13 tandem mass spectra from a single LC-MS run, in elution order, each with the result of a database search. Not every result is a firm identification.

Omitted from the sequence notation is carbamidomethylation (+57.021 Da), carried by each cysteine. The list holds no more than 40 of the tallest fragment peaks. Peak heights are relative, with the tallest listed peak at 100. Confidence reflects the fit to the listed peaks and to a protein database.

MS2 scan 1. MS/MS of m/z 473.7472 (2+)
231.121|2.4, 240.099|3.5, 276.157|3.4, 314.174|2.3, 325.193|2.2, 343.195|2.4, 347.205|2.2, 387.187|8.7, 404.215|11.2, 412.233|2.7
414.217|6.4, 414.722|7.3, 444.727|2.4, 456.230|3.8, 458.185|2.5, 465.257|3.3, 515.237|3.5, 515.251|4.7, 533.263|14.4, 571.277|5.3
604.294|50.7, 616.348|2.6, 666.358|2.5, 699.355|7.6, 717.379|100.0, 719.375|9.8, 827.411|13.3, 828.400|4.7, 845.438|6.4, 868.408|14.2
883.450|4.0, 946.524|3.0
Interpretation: TQLAEQEK (confident, 99%)
Explained intensity: 67% | Precursor neutral mass: 945.480 Da
Peak identities:
276.157	y_2+
314.174	int. LAE
343.195	b_3+
387.187	y_3-NH3+
404.215	y_3+
414.217	y_7-H2O++
515.251	y_4-H2O+
533.263	y_4+
604.294	y_5+
717.379	y_6+
845.438	y_7+

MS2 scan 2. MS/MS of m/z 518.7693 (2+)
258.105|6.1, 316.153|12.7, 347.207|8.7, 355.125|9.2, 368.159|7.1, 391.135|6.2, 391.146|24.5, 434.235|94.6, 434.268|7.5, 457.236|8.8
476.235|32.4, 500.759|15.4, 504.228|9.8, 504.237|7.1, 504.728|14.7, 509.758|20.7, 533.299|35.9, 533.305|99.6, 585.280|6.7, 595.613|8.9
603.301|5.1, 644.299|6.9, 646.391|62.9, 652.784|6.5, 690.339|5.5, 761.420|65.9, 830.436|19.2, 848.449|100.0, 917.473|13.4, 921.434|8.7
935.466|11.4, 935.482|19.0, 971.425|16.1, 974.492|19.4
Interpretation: TSSDLVSATR (confident, 99%)
Explained intensity: 76% | Precursor neutral mass: 1035.524 Da
Peak identities:
258.105	b_3-H2O+
316.153	int. SDL
347.207	y_3+
391.146	b_4+
434.235	y_4+
476.235	a_5+
504.228	b_5+
509.758	precursor-H2O++
533.305	y_5+
585.280	b_6-H2O+
603.301	b_6+
646.391	y_6+
690.339	b_7+
761.420	y_7+
830.436	y_8-H2O+
848.449	y_8+
917.473	y_9-H2O+
935.482	y_9+

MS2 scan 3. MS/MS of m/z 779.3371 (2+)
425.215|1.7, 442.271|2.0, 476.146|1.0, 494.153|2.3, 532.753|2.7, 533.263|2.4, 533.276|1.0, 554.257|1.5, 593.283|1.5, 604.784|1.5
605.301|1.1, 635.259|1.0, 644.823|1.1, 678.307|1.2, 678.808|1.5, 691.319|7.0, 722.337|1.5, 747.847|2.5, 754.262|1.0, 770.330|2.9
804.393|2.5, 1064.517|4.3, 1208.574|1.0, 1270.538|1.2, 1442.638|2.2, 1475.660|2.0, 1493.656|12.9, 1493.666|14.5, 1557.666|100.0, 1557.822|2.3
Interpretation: DSM(+15.99)GSPYIHESYR (confident, 99%)
Explained intensity: 74% | Precursor neutral mass: 1556.660 Da
Peak identities:
425.215	y_3+
476.146	b_5-H2O+
494.153	b_5+
532.753	y_8++
554.257	y_4+
604.784	y_10++
678.307	y_11++
678.808	y_11++ isotope
691.319	y_5+
754.262	b_7+
770.330	precursor-H2O++
804.393	y_6+
1064.517	y_8+
1208.574	y_10+
1442.638	y_12+
1557.666	precursor+

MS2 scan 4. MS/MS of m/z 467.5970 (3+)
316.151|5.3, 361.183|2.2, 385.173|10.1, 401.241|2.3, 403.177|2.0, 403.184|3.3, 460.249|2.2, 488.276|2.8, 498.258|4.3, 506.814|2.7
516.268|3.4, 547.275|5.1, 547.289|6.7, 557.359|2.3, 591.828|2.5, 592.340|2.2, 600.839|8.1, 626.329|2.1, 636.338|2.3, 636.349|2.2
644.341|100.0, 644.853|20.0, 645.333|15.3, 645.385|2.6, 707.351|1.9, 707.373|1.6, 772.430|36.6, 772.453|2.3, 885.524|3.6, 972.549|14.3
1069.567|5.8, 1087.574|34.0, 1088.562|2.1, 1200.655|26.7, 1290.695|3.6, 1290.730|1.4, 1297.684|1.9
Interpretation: LSLDSIKPSVGER (confident, 99%)
Explained intensity: 75% | Precursor neutral mass: 1399.769 Da
Peak identities:
316.151	int. SLD
361.183	y_3+
403.184	int. SLDS
460.249	y_4+
498.258	b_5-H2O+
516.268	b_5+
547.289	y_5+
591.828	y_11-H2O++
600.839	y_11++
626.329	y_6-H2O+
644.341	y_6+
772.430	y_7+
885.524	y_8+
972.549	y_9+
1069.567	y_10-H2O+
1087.574	y_10+
1200.655	y_11+

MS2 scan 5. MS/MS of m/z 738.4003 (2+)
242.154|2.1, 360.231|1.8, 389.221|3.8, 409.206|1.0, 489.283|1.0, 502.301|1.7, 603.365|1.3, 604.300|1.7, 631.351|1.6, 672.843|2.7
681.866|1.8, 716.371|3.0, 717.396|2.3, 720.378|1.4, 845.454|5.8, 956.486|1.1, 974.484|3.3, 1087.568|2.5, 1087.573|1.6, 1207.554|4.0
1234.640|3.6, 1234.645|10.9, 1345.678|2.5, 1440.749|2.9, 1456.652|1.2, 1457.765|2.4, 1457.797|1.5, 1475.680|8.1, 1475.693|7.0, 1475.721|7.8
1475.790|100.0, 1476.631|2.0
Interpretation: LQFLEQDIEGKR (confident, 99%)
Explained intensity: 74% | Precursor neutral mass: 1474.786 Da
Peak identities:
242.154	b_2+
360.231	y_3+
389.221	b_3+
489.283	y_4+
502.301	b_4+
631.351	b_5+
672.843	y_11-H2O++
681.866	y_11++
717.396	y_6+
845.454	y_7+
956.486	y_8-H2O+
974.484	y_8+
1087.573	y_9+
1234.645	y_10+
1345.678	y_11-NH3+
1475.790	precursor+

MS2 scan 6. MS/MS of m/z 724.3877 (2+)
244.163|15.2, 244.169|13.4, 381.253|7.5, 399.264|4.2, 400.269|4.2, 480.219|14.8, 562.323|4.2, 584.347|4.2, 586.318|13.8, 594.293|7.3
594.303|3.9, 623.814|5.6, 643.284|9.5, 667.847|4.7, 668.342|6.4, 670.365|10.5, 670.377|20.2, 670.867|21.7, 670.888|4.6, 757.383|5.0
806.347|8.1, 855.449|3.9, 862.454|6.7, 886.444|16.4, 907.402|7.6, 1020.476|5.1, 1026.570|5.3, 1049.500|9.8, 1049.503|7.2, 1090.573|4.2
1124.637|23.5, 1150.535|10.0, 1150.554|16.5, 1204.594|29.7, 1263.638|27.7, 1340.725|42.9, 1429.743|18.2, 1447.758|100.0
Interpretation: LALTYYHGGLDPK (confident, 99%)
Explained intensity: 50% | Precursor neutral mass: 1446.761 Da
Peak identities:
244.163	y_2+
381.253	b_4-H2O+
399.264	b_4+
562.323	b_5+
586.318	y_6+
623.814	y_11-NH3++
667.847	y_12++
862.454	b_7+
886.444	y_8+
1049.503	y_9+
1150.554	y_10+
1204.594	b_11+
1263.638	y_11+
1447.758	precursor+

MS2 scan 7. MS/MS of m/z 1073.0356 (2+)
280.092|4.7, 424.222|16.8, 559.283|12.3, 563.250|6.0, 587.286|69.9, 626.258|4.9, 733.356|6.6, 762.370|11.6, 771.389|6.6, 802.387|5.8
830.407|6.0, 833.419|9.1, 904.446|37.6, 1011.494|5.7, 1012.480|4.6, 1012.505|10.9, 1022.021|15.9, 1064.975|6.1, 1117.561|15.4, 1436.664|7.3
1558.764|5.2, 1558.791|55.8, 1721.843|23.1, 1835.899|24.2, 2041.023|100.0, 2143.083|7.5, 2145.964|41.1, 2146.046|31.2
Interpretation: (-17.03)-QVVNYPASSVNVAADQATTAR (fairly confident, 90%)
Explained intensity: 52% | Precursor neutral mass: 2144.057 Da
Peak identities:
424.222	b_4+
559.283	y_11++
587.286	b_5+
762.370	y_7+
771.389	y_16-NH3++
833.419	y_8+
904.446	y_9+
1011.494	b_10-NH3+
1117.561	y_11+
1558.791	y_16+
1721.843	y_17+
1835.899	y_18+

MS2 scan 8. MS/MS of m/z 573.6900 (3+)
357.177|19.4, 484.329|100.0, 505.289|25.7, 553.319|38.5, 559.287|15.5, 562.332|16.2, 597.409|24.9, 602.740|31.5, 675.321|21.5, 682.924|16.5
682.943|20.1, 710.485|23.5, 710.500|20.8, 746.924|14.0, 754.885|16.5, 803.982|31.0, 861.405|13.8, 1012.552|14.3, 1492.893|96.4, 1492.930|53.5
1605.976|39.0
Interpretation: LLETRPDALLILVPR (fairly confident, 90%)
Explained intensity: 53% | Precursor neutral mass: 1718.048 Da
Peak identities:
484.329	y_4+
505.289	b_9++
553.319	b_10-NH3++
597.409	y_5+
710.500	y_6+
1492.893	y_13+
1605.976	y_14+

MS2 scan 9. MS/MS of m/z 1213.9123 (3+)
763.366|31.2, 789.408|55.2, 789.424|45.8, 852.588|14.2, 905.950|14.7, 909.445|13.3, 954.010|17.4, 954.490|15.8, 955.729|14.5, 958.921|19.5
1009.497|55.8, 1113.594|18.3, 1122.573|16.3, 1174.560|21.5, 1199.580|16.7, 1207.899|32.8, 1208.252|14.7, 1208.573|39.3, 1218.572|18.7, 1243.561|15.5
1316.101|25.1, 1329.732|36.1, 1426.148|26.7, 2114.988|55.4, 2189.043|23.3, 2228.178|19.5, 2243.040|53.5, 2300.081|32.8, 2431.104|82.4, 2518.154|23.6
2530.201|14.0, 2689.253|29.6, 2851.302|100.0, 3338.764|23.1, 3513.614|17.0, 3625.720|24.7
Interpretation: KTDYDELDVDVASYSVNSLGAGMSIGYPISETSR (tentative, 60%)
Precursor neutral mass: 3638.715 Da
Peak identities:
763.366	y_15++
789.408	y_7+
1009.497	y_9+
1122.573	y_10+
1207.899	precursor-H2O+++
1208.252	precursor-NH3+++
1316.101	b_25++
1426.148	b_27++
2114.988	b_19+
2189.043	y_21+
2243.040	b_21+
2300.081	b_22+
2431.104	b_23+
2518.154	b_24+
2851.302	b_27+

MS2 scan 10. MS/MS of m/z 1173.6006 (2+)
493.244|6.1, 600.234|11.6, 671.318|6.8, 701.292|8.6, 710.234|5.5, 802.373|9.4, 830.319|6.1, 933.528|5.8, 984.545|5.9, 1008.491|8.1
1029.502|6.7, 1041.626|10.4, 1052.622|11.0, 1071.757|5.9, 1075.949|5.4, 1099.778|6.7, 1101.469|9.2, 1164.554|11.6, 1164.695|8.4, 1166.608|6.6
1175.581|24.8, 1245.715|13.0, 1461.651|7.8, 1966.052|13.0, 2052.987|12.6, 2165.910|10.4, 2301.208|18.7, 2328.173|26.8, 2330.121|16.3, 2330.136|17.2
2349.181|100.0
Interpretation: YESGYTEGTIGFGVDAIGLLGVK (tentative, 60%)
Precursor neutral mass: 2345.187 Da
Peak identities:
600.234	b_5+
830.319	b_7+
1041.626	y_11+
1101.469	b_10+
1245.715	y_13+
1461.651	b_14+

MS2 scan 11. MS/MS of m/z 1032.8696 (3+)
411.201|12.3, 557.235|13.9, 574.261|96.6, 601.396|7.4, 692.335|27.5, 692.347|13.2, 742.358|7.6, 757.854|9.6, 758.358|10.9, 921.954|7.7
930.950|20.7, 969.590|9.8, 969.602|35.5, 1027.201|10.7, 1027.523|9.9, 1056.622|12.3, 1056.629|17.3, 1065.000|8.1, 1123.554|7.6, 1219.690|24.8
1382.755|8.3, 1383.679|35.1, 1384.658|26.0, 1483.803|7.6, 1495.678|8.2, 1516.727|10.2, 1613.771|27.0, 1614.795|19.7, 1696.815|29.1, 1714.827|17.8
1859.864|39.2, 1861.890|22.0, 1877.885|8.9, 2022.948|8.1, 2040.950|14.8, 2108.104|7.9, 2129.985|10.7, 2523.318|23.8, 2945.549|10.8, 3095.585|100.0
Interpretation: QNPAYPATQLNNAMVTYYSPVATLVELK (fairly confident, 90%)
Explained intensity: 57% | Precursor neutral mass: 3095.587 Da
Peak identities:
411.201	b_4+
557.235	b_5-NH3+
574.261	b_5+
601.396	y_5+
742.358	b_7+
969.602	y_9+
1027.201	precursor-NH3+++
1056.629	y_10+
1219.690	y_11+
1382.755	y_12+
1383.679	b_13+
1483.803	y_13+
1613.771	b_15+
1696.815	b_16-H2O+
1714.827	b_16+
1859.864	b_17-H2O+
1877.885	b_17+
2022.948	b_18-H2O+
2040.950	b_18+
2108.104	y_19-H2O+
2523.318	y_23+

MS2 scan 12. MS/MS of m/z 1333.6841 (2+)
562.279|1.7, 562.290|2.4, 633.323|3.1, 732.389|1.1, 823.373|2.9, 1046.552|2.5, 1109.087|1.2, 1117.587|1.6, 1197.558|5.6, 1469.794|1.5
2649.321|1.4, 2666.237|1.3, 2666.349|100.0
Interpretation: FTSDQMLFNLPLAAASGGLVASEQAK (fairly confident, 90%)
Explained intensity: 95% | Precursor neutral mass: 2665.354 Da
Peak identities:
562.279	y_5+
633.323	y_6+
732.389	y_7+
823.373	b_7+
1046.552	y_11+
1117.587	y_12+
1197.558	b_10+
1469.794	y_16+
2666.349	precursor+

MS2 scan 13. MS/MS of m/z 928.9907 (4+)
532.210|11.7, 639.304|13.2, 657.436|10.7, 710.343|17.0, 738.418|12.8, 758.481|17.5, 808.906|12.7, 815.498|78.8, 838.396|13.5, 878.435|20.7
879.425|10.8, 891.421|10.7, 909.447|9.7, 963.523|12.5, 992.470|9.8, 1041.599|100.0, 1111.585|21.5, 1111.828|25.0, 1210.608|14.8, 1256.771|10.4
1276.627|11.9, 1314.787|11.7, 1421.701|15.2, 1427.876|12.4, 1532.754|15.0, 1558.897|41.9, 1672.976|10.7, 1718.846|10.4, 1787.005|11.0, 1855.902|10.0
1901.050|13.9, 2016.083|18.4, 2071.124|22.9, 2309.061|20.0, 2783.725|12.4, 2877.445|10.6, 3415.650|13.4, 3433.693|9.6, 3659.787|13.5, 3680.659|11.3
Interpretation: NADPQLAQATVTWNQNTNQFTLVGATIGTGVLAVAK (fairly confident, 90%)
Explained intensity: 28% | Precursor neutral mass: 3711.934 Da
Peak identities:
639.304	b_6+
657.436	y_7+
710.343	b_7+
758.481	y_8+
815.498	y_9+
838.396	b_8+
891.421	b_9-H2O+
909.447	b_9+
992.470	b_10-H2O+
1210.608	b_12+
1256.771	y_14+

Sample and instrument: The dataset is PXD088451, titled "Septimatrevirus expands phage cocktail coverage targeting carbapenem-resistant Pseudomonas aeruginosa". Proteins extracted in SDT buffer at 95°C, FASP digestion with trypsin, peptides extracted with formic acid/acetonitrile into PEG-preloaded vials; nanoLC (RSLC, 2-column, 108 min) DDA on timsTOF HT. Enzyme: trypsin. Acquisition was done on timsTOF HT.